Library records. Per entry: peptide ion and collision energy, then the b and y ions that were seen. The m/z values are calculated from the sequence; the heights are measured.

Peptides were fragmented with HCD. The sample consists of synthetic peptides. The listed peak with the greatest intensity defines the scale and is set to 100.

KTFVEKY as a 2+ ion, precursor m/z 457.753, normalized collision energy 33
182.081 Th / 100 = y1
230.150 Th / 16 = b2
310.176 Th / 84 = y2
367.216 Th / 4 = b6(2+)
377.218 Th / 8 = b3
439.219 Th / 40 = y3
476.287 Th / 12 = b4
538.287 Th / 28 = y4
605.329 Th / 32 = b5
685.356 Th / 44 = y5
733.424 Th / 20 = b6
786.403 Th / 52 = y6

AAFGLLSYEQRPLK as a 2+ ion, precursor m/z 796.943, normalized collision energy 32
143.081 Th / 4 = b2
147.113 Th / 7 = y1
290.150 Th / 6 = b3
347.171 Th / 34 = b4
357.250 Th / 15 = y3
460.255 Th / 28 = b5
467.261 Th / 1 = y7(2+)
510.777 Th / 4 = y8(2+)
513.351 Th / 9 = y4
567.319 Th / 14 = y9(2+)
573.340 Th / 6 = b6
623.861 Th / 6 = y10(2+)
641.409 Th / 22 = y5
652.372 Th / 21 = y11(2+)
660.372 Th / 2 = b7
725.906 Th / 33 = y12(2+)
761.425 Th / 6 = y13(2+)
770.452 Th / 21 = y6
933.515 Th / 34 = y7
1020.547 Th / 100 = y8
1133.631 Th / 67 = y9
1236.637 Th / 7 = b11
1246.715 Th / 11 = y10
1303.737 Th / 21 = y11
1446.774 Th / 2 = b13
1450.805 Th / 5 = y12

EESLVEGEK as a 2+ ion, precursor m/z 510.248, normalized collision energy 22
147.113 Th / 6 = y1
259.092 Th / 14 = b2
276.155 Th / 2 = y2
333.177 Th / 30 = y3
337.690 Th / 4 = y6(2+)
346.124 Th / 2 = b3
381.206 Th / 24 = y7(2+)
459.209 Th / 1 = b4
462.219 Th / 85 = y4
561.288 Th / 100 = y5
674.372 Th / 17 = y6
761.404 Th / 58 = y7
890.447 Th / 2 = y8

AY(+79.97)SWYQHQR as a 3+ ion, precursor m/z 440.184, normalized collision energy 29
175.119 Th / 23 = y1
220.622 Th / 10 = y3(2+)
284.651 Th / 1 = y4(2+)
303.178 Th / 29 = y2
315.074 Th / 33 = b2
366.183 Th / 16 = y5(2+)
402.106 Th / 17 = b3
440.236 Th / 100 = y3
459.222 Th / 18 = y6(2+)
502.738 Th / 41 = y7(2+)
568.295 Th / 46 = y4
588.185 Th / 4 = b4
624.253 Th / 26 = y8(2+)
731.358 Th / 56 = y5
917.438 Th / 6 = y6

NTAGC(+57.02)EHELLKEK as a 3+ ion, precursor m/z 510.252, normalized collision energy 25
147.113 Th / 2 = y1
216.098 Th / 19 = b2
276.155 Th / 2 = y2
287.135 Th / 1 = b3
404.250 Th / 1 = y3
448.764 Th / 1 = y7(2+)
517.334 Th / 1 = y4
593.300 Th / 3 = y9(2+)
621.811 Th / 46 = y10(2+)
630.419 Th / 2 = y5
657.330 Th / 100 = y11(2+)
691.822 Th / 1 = b12(2+)
707.853 Th / 13 = y12(2+)
759.461 Th / 2 = y6

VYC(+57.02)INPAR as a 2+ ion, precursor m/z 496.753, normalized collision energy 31
175.119 Th / 6 = y1
263.139 Th / 11 = b2
343.209 Th / 16 = y3
365.687 Th / 6 = y6(2+)
423.170 Th / 8 = b3
447.219 Th / 4 = y7(2+)
457.252 Th / 32 = y4
570.336 Th / 45 = y5
730.366 Th / 100 = y6
893.430 Th / 19 = y7

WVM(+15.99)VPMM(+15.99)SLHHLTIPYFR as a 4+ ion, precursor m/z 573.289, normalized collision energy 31
175.119 Th / 8 = y1
286.155 Th / 9 = b2
291.655 Th / 39 = y4(2+)
322.187 Th / 8 = y2
433.190 Th / 17 = b3
485.251 Th / 18 = y3
523.793 Th / 2 = y8(2+)
532.259 Th / 12 = b4
582.303 Th / 100 = y4
586.965 Th / 7 = y14(3+)
592.322 Th / 5 = y9(2+)
629.312 Th / 4 = b5
691.314 Th / 3 = b11(2+)
692.380 Th / 6 = y11(2+)
695.388 Th / 6 = y5
760.352 Th / 3 = b6
765.898 Th / 8 = y12(2+)
796.435 Th / 11 = y6
798.380 Th / 4 = b13(2+)
831.418 Th / 3 = y13(2+)
879.945 Th / 18 = y14(2+)
909.519 Th / 8 = y7
929.479 Th / 2 = y15(2+)
1183.637 Th / 2 = y9

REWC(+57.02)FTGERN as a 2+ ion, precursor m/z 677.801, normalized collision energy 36
133.061 Th / 46 = y1
286.151 Th / 42 = b2
289.162 Th / 59 = y2
576.274 Th / 33 = y5
611.775 Th / 54 = b9(2+)
632.261 Th / 35 = b4
723.342 Th / 34 = y6
779.329 Th / 27 = b5
880.377 Th / 23 = b6
883.373 Th / 43 = y7
937.398 Th / 38 = b7
1066.441 Th / 85 = b8
1069.452 Th / 100 = y8
1198.495 Th / 54 = y9

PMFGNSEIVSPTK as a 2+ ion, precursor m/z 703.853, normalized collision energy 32
147.113 Th / 26 = y1
229.101 Th / 76 = b2
248.160 Th / 10 = y2
345.213 Th / 50 = y3
376.169 Th / 15 = b3
432.245 Th / 67 = y4
433.190 Th / 6 = b4
531.314 Th / 22 = y5
547.233 Th / 5 = b5
589.806 Th / 3 = y11(2+)
763.308 Th / 12 = b7
773.440 Th / 12 = y7
860.472 Th / 20 = y8
876.392 Th / 11 = b8
974.515 Th / 13 = y9
1031.537 Th / 51 = y10
1062.492 Th / 5 = b10
1178.605 Th / 100 = y11
1309.646 Th / 32 = y12